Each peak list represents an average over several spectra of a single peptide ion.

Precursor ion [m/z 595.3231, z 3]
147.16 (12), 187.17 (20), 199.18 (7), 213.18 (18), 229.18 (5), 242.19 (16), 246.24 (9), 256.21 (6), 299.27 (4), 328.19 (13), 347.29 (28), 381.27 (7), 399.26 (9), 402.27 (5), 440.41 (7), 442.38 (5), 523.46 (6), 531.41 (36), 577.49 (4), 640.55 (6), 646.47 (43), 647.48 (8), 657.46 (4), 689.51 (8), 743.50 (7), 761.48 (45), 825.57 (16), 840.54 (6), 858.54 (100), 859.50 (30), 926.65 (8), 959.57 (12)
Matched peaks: y2 = 246.24 | y3 = 347.29 | y5 = 531.41 | y6 = 646.47 | y7 = 761.48 | y7^2 = 381.27 | y8 = 858.54 | y9 = 959.57 | b2 = 242.19 | b8 = 825.57 | b9 = 926.65 | y2-NH3 = 229.18 | y4-H2O = 442.38 | y7-H2O = 743.50 | y8-H2O = 840.54 | y6+i = 647.48 | y8+i = 859.50
Call: LKVLANADTPDDALTAR
ID confidence: 0.99
Elemental formula: C76H130N22O27
Intensity explained: 75%

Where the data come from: Sample: Zea mays. Acquired with HCD fragmentation. Low-resolution MS/MS; allow 0.5 m/z on fragment masses.